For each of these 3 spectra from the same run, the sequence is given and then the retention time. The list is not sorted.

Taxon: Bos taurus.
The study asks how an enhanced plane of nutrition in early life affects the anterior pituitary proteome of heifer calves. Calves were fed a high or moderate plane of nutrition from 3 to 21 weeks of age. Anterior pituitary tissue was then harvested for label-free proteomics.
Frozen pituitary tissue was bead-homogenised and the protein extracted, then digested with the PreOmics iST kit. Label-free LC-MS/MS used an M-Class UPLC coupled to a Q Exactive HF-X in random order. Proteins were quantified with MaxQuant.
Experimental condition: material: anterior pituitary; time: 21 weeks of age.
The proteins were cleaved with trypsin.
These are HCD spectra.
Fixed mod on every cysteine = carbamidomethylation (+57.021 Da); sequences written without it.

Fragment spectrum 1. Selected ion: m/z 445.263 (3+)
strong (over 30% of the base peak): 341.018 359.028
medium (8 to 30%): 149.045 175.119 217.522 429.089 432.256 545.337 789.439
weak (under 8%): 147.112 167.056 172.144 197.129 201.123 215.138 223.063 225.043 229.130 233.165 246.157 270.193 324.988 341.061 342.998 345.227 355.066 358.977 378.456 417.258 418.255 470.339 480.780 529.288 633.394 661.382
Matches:
1. FLRPFQLSVAR | 99%
Marked peaks: y1 = 175.12, y2-NH3 = 229.13, a2 = 233.17, y2 = 246.16, y3 = 345.23, b3 = 417.26, y4 = 432.26, int RPFQ = 529.29, y5 = 545.34, b5 = 661.38, b6 = 789.44
RT: 60.4 min

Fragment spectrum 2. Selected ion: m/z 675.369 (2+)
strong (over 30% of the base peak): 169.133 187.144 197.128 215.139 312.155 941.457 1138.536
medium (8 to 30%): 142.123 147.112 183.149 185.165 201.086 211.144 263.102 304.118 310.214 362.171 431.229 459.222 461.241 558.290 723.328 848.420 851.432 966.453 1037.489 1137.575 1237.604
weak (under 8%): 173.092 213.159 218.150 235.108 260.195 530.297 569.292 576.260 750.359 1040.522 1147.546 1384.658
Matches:
1. VLPVYMNCLLK | 99%
Marked peaks: y1 = 147.11, a2 = 185.17, b2 = 213.16, y2 = 260.20, b3 = 310.21, y9++ = 569.29, y7 = 941.46, y8 = 1040.52, y9 = 1137.58
RT: 78.9 min

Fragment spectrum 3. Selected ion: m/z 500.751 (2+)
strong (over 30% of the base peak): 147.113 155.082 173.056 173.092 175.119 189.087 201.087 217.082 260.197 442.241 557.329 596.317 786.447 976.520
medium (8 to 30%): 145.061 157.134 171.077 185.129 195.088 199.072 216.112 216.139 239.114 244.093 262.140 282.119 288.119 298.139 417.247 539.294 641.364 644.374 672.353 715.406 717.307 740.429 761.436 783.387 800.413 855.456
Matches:
1. AEQDPAELK | 99%
Marked peaks: y1 = 147.11, a2 = 173.09, b2 = 201.09, y2 = 260.20, int PAE = 298.14, y5 = 557.33, y6 = 672.35, y7-NH3 = 783.39, y7 = 800.41
RT: 16.4 min